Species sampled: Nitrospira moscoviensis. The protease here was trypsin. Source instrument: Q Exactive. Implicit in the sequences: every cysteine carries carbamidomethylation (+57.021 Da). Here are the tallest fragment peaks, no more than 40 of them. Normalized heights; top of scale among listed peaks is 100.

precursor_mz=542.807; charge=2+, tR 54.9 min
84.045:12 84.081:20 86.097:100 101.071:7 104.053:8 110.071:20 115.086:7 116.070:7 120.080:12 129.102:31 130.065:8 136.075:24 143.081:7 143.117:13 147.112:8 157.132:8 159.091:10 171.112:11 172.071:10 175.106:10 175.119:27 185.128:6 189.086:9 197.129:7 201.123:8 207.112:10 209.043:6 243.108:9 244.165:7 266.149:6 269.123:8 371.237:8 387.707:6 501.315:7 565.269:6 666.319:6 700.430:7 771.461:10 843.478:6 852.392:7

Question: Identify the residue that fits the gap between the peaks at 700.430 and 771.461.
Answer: They sit 71.031 apart, and that matches alanine (A) (residue mass 71.037).

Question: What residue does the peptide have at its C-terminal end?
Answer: Arginine, written R.

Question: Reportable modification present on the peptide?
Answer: None to report.

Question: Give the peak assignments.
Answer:
86.10 → imm(L/I)
175.12 → y1
84.05 → imm(E-H2O)
771.46 → y7
172.07 → b2
243.11 → b3
700.43 → y6

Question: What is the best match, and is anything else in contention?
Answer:
#1 GNAAALELLGR	99%

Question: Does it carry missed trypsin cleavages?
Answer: Count: 0.

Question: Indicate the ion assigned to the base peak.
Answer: The ion observed at m/z 86.097 is imm(L/I). It represents the immonium ion of leucine or isoleucine.